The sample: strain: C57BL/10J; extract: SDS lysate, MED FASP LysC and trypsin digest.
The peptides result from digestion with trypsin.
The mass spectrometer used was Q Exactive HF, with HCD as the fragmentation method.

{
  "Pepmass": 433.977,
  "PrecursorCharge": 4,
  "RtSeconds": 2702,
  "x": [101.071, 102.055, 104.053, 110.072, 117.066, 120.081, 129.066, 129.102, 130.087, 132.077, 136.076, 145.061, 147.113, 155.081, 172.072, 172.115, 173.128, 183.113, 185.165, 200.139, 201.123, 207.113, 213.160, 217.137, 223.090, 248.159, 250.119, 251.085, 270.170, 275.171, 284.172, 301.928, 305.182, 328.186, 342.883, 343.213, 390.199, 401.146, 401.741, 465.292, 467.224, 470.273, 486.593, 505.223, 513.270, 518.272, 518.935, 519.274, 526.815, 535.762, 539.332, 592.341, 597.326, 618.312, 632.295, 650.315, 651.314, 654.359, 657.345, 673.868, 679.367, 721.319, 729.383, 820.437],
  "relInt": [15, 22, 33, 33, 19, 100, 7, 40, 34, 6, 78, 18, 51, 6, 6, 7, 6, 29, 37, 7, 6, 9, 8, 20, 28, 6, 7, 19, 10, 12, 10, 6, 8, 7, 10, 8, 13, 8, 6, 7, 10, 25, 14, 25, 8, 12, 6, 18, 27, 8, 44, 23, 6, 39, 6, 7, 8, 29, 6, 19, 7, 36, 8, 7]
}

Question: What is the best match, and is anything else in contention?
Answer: SGNQYMLHRVIEGTK - very high, 99%

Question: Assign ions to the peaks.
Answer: 147.113 (y1) | 248.159 (y2) | 305.182 (y3) | 401.741 (y7^2) | 470.273 (y8^2) | 526.815 (y9^2) | 592.341 (y10^2) | 673.868 (y11^2) | 145.061 (b2) | 129.102 (y1-H2O) | 130.087 (y1-NH3) | 729.383 (y12-NH3^2) | 117.066 (a2) | 101.071 (imm Q) | 102.055 (imm E) | 104.053 (imm M) | 110.072 (imm H) | 136.076 (imm Y)

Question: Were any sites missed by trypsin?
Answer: Cleavage did not occur after R9; the total is 1.

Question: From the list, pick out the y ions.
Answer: y1, y2, y3, y7, y8, y9, y10 and y11.

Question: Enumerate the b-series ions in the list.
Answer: b2.

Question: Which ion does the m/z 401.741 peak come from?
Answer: At m/z 401.741 the ion is y7^2, which denotes the last 7 residues (RVIEGTK), charge 2+.